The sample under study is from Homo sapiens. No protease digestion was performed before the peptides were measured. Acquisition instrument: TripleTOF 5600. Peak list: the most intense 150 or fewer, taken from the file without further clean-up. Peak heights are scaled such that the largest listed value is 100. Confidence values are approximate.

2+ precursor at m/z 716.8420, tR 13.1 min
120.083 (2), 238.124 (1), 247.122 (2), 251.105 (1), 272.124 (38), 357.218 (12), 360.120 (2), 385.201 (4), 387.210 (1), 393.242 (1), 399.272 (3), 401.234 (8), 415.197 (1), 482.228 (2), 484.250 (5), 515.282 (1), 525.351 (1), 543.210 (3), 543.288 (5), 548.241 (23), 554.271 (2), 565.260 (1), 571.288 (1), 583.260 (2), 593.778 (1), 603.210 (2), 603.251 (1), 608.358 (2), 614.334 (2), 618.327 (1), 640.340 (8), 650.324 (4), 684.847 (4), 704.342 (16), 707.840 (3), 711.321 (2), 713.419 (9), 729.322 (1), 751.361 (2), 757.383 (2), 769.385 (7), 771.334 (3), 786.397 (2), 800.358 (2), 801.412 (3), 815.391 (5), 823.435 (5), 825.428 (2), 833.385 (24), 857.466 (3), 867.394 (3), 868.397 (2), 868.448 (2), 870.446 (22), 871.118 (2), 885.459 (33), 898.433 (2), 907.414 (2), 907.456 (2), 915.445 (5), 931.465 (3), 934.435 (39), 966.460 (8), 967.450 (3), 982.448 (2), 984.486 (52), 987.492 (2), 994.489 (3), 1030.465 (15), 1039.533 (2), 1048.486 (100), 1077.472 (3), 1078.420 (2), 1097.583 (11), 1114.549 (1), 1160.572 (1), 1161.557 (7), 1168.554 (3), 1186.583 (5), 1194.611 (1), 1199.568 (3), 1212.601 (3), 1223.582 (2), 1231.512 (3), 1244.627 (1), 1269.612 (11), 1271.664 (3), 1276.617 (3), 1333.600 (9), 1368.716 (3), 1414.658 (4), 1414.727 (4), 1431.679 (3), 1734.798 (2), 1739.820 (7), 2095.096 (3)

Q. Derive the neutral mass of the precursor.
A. 1431.669 Da. Working: subtract the proton mass 1.00728 from the m/z, then multiply by 2.

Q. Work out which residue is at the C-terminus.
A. D, that is, aspartate.

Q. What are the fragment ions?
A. 247.12 (y2 +LD), 548.24 (y5 +PGM(+15.99)), 704.34 (y6 +R), 833.39 (y7 +E), 934.44 (y8 +T), 1048.49 (y9 +N), 1161.56 (y10 +I), 1276.62 (y11 +D), 1333.60 (y12 +G), 272.12 (b3 +VGD), 385.20 (b4 +I), 729.32 (b7 +NTE), 885.46 (b8 +R), 1039.53 (b10 +PG), 1186.58 (b11 +M(+15.99)), 593.78 (b11++), 650.32 (b12++ +L), 640.34 (y6-CH4SO), 769.39 (y7-CH4SO), 815.39 (y7-H2O), 870.45 (y8-CH4SO), 984.49 (y9-CH4SO), 1030.47 (y9-H2O), 1212.60 (y11-CH4SO), 1269.61 (y12-CH4SO), 482.23 (b5-NH3), 583.26 (b6-NH3), 711.32 (b7-H2O), 868.45 (b8-NH3), 1168.55 (b11-H2O), 357.22 (a4), 684.85 (precursor-CH4SO++), 707.84 (precursor-H2O++), 415.20 (int PGM(+15.99)L), 484.25 (int TERP)

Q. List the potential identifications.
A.
#1 VGDINTERPGM(+15.99)LD | 0.99

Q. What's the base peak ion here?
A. The peak at m/z 1048.486 is assigned to y9, which represents the last 9 residues (NTERPGMLD), charge 1+.

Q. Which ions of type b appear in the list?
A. b3, b4, b7, b8, b10, b11 and b12.